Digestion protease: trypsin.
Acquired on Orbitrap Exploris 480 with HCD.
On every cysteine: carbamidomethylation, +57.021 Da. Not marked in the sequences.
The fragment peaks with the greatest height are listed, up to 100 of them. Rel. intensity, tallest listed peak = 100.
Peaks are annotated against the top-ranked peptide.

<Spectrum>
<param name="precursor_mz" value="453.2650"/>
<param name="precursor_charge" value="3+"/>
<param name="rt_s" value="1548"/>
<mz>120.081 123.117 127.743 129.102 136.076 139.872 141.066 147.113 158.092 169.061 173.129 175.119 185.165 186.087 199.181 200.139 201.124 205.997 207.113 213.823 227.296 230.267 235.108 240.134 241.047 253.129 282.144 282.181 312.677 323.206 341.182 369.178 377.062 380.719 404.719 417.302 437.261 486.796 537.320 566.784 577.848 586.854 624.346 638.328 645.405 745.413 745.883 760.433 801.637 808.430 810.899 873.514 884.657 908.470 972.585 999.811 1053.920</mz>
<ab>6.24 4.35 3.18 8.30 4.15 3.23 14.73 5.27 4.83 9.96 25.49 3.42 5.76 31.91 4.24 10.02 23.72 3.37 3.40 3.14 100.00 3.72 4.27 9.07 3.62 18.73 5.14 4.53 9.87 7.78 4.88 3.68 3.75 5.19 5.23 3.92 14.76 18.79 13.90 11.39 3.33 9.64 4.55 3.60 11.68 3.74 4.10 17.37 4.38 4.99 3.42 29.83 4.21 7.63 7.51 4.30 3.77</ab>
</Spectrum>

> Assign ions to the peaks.
147.11 is y_1, 645.41 is y_5, 323.21 is y_5++, 760.43 is y_6, 380.72 is y_6++, 873.51 is y_7, 437.26 is y_7++, 972.59 is y_8, 486.80 is y_8++, 537.32 is y_9++, 586.85 is y_10++, 186.09 is b_2, 129.10 is y_1-H2O, 200.14 is y_3-NH3++, 577.85 is y_10-H2O++, 169.06 is b_2-NH3, 369.18 is b_4-NH3, 158.09 is a_2

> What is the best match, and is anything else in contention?
ANVTVLDTQIRK
Chance of being right: 0.99
Competing matches: n/a